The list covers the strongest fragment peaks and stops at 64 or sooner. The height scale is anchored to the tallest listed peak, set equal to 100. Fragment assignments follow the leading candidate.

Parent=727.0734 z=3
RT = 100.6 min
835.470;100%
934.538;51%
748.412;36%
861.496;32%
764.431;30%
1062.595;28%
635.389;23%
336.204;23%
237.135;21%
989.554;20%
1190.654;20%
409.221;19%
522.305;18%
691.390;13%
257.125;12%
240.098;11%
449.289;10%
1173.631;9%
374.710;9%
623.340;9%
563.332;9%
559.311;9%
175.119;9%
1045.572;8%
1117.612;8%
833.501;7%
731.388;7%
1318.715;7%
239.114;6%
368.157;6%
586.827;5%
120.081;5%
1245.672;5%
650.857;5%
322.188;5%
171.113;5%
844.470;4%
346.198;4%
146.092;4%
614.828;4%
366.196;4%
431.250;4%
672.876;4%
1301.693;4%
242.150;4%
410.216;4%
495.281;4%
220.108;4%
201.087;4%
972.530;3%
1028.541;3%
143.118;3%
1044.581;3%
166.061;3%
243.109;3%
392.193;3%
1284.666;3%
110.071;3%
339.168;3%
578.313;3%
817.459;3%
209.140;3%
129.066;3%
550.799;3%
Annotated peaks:
175.119 → y1 +R
322.188 → y2 +F
409.221 → y3 +S
522.305 → y4 +L
635.389 → y5 +L
764.431 → y6 +E
835.470 → y7 +A
934.538 → y8 +V
1062.595 → y9 +Q
1190.654 → y10 +Q
1318.715 → y11 +Q
237.135 → b2 +VH
336.204 → b3 +V
449.289 → b4 +I
563.332 → b5 +N
691.390 → b6 +Q
346.198 → b6++
748.412 → b7 +G
374.710 → b7++
861.496 → b8 +L
431.250 → b8++
989.554 → b9 +Q
495.281 → b9++
1117.612 → b10 +Q
559.311 → b10++
1245.672 → b11 +Q
623.340 → b11++
672.876 → b12++ +V
392.193 → y3-NH3
817.459 → y7-H2O
1044.581 → y9-H2O
1045.572 → y9-NH3
1173.631 → y10-NH3
586.827 → y10-H2O++
1301.693 → y11-NH3
650.857 → y11-H2O++
731.388 → b7-NH3
366.196 → b7-NH3++
844.470 → b8-NH3
972.530 → b9-NH3
550.799 → b10-NH3++
614.828 → b11-NH3++
209.140 → a2
833.501 → a8
143.118 → int GL-CO
171.113 → int GL
201.087 → int AE
242.150 → int LQ
243.109 → int NQ
257.125 → int QQ
110.071 → H immonium
120.081 → F immonium
Ranked matches: {"VHVINQGLQQQVAELLSFR": "99%"}
Modified residues: none
Molecular formula: C97H159N29O28
Monoisotopic mass: 2178.1909 Da
Mass error: +3.4 ppm
Matched intensity: 92%
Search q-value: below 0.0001
Taxon: Toxoplasma gondii
Residues whose order the peaks leave open: V1-H2

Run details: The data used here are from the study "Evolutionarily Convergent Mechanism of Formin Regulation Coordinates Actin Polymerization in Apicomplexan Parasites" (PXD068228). Derived from Toxoplasma gondii ME49. The study asks how formin 1 (FRM1) in Toxoplasma gondii is positioned at the parasite apex and regulated during the switch from intracellular replication to motility. Proteins bound to beads, likely co-purifying with FRM1, were identified by mass spectrometry; this revealed a complex with a protein methyltransferase. Peptides were produced with trypsin as the protease. Instrument = Orbitrap Eclipse.